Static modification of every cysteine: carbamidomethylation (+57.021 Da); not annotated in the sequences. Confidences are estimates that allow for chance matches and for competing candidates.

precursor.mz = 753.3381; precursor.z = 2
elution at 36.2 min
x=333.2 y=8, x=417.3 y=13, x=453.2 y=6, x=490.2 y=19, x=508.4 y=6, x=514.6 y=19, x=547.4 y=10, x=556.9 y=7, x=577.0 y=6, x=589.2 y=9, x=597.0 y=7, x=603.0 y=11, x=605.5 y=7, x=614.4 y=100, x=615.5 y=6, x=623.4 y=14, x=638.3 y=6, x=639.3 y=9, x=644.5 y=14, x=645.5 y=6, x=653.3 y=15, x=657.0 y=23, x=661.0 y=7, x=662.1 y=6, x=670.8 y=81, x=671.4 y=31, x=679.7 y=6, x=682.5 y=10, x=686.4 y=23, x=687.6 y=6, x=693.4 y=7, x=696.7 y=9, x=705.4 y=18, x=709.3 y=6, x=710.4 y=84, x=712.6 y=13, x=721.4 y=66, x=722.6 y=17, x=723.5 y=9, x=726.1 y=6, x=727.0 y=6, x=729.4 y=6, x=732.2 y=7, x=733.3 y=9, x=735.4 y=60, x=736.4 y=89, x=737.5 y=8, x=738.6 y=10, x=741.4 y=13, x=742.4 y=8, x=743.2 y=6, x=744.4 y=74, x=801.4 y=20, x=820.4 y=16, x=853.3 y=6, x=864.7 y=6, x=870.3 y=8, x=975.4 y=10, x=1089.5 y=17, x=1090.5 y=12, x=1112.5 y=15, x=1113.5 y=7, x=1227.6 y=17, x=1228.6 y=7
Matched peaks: 705.4 [y6], 820.4 [y7], 1089.5 [y10], 623.4 [y11++], 417.3 [b3], 686.4 [b6], 801.4 [b7], 975.4 [b9], 1112.5 [b10], 1227.6 [b11], 614.4 [b11++ or y11-H2O++], 670.8 [b12++ or y12-H2O++], 744.4 [precursor-H2O++], 687.6 [b6 iso1], 1090.5 [y10 iso1], 1113.5 [b10 iso1]
Ranking:
1. FLRPGDDSSHDLM(+15.99), probability 99%
PTMs: oxidation on M13 | Calculated monoisotopic mass: 1504.6616 Da | Error: +0.0 ppm | Source protein: Prostate-specific antigen (KLK3, P07288) | Species: Homo sapiens | Measured neutral mass: 1504.662 Da | Order taken from the database: F1-L2, P4-D6, L12-M13

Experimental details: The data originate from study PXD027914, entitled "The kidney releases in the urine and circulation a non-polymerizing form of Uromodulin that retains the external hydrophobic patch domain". The sample is from Homo sapiens. The sample: method: Orbitrap Fusion Lumos, trypsin digest, CID. Cleaved with trypsin. Method used for fragmentation: CID. The fragment scans are low resolution (about ±0.5 m/z).